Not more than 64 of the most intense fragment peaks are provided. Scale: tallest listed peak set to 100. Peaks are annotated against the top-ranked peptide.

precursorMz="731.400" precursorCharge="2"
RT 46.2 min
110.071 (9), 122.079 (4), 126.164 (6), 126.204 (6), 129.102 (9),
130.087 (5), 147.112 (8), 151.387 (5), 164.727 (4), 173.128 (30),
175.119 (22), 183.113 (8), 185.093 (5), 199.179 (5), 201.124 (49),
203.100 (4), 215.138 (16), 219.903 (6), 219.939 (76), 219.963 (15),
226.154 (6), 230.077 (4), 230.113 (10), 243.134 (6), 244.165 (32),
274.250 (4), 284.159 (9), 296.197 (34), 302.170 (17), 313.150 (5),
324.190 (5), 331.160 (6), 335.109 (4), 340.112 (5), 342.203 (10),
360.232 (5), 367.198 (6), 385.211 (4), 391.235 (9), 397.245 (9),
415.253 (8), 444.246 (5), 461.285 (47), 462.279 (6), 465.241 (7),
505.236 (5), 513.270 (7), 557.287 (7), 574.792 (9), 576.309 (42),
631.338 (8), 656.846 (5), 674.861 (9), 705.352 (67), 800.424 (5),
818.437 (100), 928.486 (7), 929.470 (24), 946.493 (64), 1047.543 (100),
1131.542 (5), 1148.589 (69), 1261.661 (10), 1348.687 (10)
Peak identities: 173.128 a2, 175.119 y1, 183.113 b2-H2O, 201.124 b2, 215.138 internal LT, 230.113 internal TQ, 243.134 internal LE, 284.159 internal SLT-H2O, 296.197 b3-H2O, 302.170 internal SLT, 313.150 internal TTQ-H2O, 331.160 internal TTQ, 360.232 y2, 397.245 b4-H2O, 415.253 b4, 444.246 internal LTTQ, 461.285 y3, 465.241 y7-NH3(2+), 574.792 y9(2+), 576.309 y4, 631.338 y10(2+), 674.861 y11(2+), 705.352 y5, 800.424 y6-H2O, 818.437 y6, 928.486 y7-H2O, 929.470 y7-NH3, 946.493 y7, 1047.543 y8, 1131.542 y9-NH3, 1148.589 y9, 1261.661 y10, 1348.687 y11
Likeliest peptide: ISLTTQLEDTK[Carbamidomethyl]R [0.90]
Modified residues: carbamidomethylation on K11; Backbone bonds with an ion: 11 of 11

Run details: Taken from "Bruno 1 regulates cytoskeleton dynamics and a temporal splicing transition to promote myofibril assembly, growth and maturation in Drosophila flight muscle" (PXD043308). Derived from Drosophila melanogaster. Sample details: material: flight muscle. Proteolysis was carried out with trypsin. Mass spectrometer: Q Exactive HF. Fragmentation method: HCD.